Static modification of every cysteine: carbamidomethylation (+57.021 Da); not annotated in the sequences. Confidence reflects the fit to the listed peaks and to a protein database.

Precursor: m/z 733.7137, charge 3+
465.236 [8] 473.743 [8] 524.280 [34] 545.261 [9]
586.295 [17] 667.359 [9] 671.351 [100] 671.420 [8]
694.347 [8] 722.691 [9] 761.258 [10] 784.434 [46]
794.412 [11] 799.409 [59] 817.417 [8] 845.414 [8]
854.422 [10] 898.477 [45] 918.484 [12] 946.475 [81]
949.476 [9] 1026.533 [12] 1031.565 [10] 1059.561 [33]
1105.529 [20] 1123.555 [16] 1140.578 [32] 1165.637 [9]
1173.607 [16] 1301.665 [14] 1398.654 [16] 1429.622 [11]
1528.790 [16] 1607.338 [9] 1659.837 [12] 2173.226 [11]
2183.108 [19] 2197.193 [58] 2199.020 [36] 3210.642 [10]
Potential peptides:
- VFHTTVNFINQNLFSYVR: 99%
Mods: none
Chemical formula: C103H151N27O27
Calculated monoisotopic mass: 2198.1273 Da
Precursor mass error: -3.6 ppm
Protein match: BH3-interacting domain death agonist (Bid, P70444)
Protein's organism: Mus musculus
Neutral mass: 2198.119 Da
Termini: one end was not made by the enzyme
What each peak is: y(5) at 671.35, b(8) at 946.48, b(7) at 799.41, y(6) at 784.43, y(7) at 898.48, y(4) at 524.28, b(9) at 1059.56, y(9) at 1140.58, b(5) at 586.30, y(9)-NH3 at 1123.56, b(10) at 1173.61, b(13) at 1528.79, b(11) at 1301.67, a(8) at 918.48, y(8) at 1026.53, a(9) at 1031.57, b(6)-H2O at 667.36, b(8)++ at 473.74

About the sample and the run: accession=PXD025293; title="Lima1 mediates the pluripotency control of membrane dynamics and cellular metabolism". The sample analysed here came from Mus musculus. Sample details: treatment: proximity-dependent biotinylation of Lima1 interactors; extract: anti-biotin antibody enrichment of biotinylated peptides. Proteolysis: trypsin. Data were collected on timsTOF Pro. Charge deconvolution was applied to those fragments whose charge was readable.